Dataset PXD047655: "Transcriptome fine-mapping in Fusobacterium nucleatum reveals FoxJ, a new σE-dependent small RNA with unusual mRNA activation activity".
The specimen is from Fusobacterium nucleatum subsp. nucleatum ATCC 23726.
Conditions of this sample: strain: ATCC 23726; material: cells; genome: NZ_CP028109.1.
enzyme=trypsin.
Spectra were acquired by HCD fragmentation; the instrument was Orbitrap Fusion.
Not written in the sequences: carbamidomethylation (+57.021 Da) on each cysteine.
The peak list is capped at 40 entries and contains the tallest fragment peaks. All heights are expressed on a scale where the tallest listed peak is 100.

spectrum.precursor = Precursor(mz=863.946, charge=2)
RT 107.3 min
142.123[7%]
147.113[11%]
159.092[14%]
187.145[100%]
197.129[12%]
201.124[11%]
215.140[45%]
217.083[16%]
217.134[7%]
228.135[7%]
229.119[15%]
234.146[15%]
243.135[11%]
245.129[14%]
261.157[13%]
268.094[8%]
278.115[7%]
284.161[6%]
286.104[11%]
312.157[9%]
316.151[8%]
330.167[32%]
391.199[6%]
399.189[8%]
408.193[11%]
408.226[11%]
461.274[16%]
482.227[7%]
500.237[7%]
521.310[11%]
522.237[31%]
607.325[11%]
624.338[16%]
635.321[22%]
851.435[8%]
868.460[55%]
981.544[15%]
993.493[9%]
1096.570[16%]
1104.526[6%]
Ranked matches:
1) TLDTSIDLPFYNISK (near certain, 99%)
Modified residues: none
Cleavages seen: 9 of 14
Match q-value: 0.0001
Source protein: site-specific DNA-methyltransferase (adenine-specific) (hsdM, D5RDS5)
Location: 75-89
Measured neutral mass: 1725.877 Da
Order not fixed by the main ion series: T1-L2, T4-I6, P9-F10, N12-I13
Assignments:
a2 187.145
y7 868.460
b2 215.140
b3 330.167
int(PFYN) 522.237
int(PFYNI) 635.321
int(DT) 217.083
y5 624.338
y4 461.274
y9 1096.570
int(LD) 229.119
y8 981.544
y2 234.146
int(PF) 245.129
b2-H2O 197.129
int(SI) 201.124
y1 147.113
int(PFY) 408.193
b3-H2O 312.157
int(SID) 316.151
y7-NH3 851.435
int(PF-CO) 217.134
int(YN) 278.115
int(NI) 228.135
b5-H2O 500.237
int(YNI) 391.199